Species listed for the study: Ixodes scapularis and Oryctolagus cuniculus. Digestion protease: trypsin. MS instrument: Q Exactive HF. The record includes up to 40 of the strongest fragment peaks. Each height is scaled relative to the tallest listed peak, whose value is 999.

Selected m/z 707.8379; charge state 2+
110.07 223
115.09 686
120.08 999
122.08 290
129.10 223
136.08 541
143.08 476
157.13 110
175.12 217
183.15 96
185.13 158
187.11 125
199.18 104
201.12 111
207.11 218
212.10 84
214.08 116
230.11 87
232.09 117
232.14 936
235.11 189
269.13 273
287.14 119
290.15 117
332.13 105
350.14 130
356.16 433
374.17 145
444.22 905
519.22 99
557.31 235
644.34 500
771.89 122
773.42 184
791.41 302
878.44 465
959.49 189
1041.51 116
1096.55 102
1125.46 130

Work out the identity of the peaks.
175.12 -> y1, 232.14 -> y2, 444.22 -> y4, 557.31 -> y5, 644.34 -> y6, 791.41 -> y7, 878.44 -> y8, 1041.51 -> y9, 143.08 -> b1, 230.11 -> b2, 287.14 -> b3, 374.17 -> b4, 212.10 -> b2-H2O, 269.13 -> b3-H2O, 356.16 -> b4-H2O, 519.22 -> b5-H2O, 115.09 -> a1, 201.12 -> int SL, 207.11 -> int SF-CO, 214.08 -> int SGS-H2O, 232.09 -> int SGS, 235.11 -> int SF, 120.08 -> imm. F, 136.08 -> imm. Y

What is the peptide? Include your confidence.
(carb)-VSGSYSFSLPDGR
Confidence: 90%

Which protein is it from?
Cuticle protein, putative (IscW_ISCW017293, B7PA51, Ixodes scapularis), residues 113 to 125.

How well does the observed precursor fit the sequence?
The calculated value is m/z 707.8335, and the resulting error is +6.2 ppm.

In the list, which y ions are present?
y1, y2, y4, y5, y6, y7, y8 and y9.

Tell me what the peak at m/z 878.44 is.
m/z 878.44 = y8; the last 8 residues (SFSLPDGR), charge 1+.